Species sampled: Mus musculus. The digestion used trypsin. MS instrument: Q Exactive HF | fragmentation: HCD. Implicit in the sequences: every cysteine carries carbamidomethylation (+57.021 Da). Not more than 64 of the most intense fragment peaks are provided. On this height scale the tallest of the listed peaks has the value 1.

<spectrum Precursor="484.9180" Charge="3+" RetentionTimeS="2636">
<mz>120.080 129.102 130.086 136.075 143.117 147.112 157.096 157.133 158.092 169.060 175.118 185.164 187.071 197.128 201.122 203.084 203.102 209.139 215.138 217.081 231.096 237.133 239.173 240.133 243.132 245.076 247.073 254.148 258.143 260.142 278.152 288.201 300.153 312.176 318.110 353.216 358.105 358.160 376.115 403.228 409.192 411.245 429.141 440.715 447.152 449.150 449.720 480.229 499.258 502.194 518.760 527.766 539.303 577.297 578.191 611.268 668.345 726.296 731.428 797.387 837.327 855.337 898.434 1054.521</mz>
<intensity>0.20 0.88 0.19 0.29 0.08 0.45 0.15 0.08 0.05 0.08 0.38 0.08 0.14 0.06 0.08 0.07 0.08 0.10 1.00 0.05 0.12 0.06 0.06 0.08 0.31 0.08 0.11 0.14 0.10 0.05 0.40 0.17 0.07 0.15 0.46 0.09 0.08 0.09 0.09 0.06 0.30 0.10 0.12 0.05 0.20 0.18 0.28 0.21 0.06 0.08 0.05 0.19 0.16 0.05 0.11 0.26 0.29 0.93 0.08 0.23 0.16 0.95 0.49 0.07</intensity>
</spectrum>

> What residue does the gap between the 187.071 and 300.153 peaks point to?
The match is leucine or isoleucine (L/I): gap 113.082, residue mass 113.084.

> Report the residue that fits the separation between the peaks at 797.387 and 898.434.
Measured gap 101.047 versus residue mass 101.048: a match to threonine (T).

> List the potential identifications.
1. EGIVGVTEEQVHR 99%

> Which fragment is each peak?
158.092 is y1-NH3, 169.060 is b2-H2O, 175.118 is y1, 187.071 is b2, 240.133 is internal GVT-H2O, 258.143 is internal GVT, 300.153 is b3, 312.176 is y2, 411.245 is y3, 440.715 is y7-H2O^2+, 449.720 is y7^2+, 499.258 is y8^2+, 518.760 is y9-H2O^2+, 527.766 is y9^2+, 539.303 is y4, 577.297 is y10^2+, 668.345 is y5, 797.387 is y6, 898.434 is y7, 1054.521 is y9

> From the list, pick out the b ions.
b2 and b3.

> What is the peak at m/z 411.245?
The signal at m/z 411.245 is annotated y3: the last 3 residues (VHR), charge 1+.

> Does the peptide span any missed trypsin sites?
No, none.

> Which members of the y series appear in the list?
y1, y2, y3, y4, y5, y6, y7, y8, y9 and y10.